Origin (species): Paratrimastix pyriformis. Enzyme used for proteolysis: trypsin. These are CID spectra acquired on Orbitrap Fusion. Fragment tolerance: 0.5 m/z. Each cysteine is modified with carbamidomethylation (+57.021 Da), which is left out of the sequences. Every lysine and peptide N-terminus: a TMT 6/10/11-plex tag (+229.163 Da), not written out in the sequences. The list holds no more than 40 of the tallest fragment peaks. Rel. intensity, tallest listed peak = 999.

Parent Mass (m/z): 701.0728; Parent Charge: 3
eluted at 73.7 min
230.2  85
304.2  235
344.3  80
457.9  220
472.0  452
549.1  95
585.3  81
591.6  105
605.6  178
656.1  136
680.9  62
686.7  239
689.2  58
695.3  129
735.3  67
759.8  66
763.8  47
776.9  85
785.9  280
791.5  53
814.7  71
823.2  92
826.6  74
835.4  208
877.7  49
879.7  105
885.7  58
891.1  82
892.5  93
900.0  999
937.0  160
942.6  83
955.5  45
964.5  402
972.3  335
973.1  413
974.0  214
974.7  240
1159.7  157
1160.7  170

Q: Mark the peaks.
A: b(13)^2+ 900.0, b(4)^2+ 472.0, b(14)^2+ 964.5, b(11)^2+ 785.9, y(2) 304.2, b(12)^2+ 835.4, b(7)^2+ 605.6, y(11) 1159.7, b(8)^2+ 656.1, parent-H2O^3+ 695.3, y(14)^2+ 879.7, b(6)^2+ or y(13)^3+ 549.1, y(8) 892.5, y(13)^2+ 823.2, b(11)-H2O^2+ or b(11)-NH3^2+ 776.9, b(4) 942.6, b(3) 585.3, b(1) 344.3, b(10)^2+ 735.3, y(7) 791.5

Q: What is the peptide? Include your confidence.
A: NIQKPGLTTGTVEER [very high]

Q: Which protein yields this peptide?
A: G-protein coupled receptors family 2 profile 2 domain-containing protein (PAPYR_5800, A0ABQ8UNV7), residues 289 to 303.